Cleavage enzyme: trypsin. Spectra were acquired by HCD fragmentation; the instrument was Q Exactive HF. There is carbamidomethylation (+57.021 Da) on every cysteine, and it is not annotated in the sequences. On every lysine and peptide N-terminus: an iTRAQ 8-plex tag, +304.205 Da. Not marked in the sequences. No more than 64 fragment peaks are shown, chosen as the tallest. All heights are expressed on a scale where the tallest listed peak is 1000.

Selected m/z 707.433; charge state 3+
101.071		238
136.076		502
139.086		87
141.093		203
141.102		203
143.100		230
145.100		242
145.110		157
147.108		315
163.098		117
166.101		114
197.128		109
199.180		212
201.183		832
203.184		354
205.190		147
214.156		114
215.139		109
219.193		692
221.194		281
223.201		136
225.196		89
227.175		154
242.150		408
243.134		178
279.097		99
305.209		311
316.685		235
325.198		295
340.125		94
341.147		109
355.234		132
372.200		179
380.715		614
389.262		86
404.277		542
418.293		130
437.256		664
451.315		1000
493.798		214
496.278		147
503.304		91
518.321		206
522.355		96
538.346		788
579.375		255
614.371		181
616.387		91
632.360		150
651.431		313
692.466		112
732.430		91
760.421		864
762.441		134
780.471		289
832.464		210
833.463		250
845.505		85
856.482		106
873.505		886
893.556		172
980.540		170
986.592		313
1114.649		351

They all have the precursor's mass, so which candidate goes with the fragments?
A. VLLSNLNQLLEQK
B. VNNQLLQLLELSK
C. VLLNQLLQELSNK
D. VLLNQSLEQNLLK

Result: B, VNNQLLQLLELSK. b and y ions matched to peaks: 3 for A, 12 for B, 2 for C and 2 for D.

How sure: very high, 99%
What each peak is: 101.071 (imm(Q)) | 305.209 (whole tag) | 355.234 (QLL internal) | 404.277 (b1) | 451.315 (y1) | 518.321 (b2) | 538.346 (y2) | 632.360 (b3) | 651.431 (y3) | 732.430 (a4) | 760.421 (b4) | 780.471 (y4) | 845.505 (a5) | 856.482 (b5-NH3) | 873.505 (b5) | 893.556 (y5) | 986.592 (b6) | 1114.649 (b7)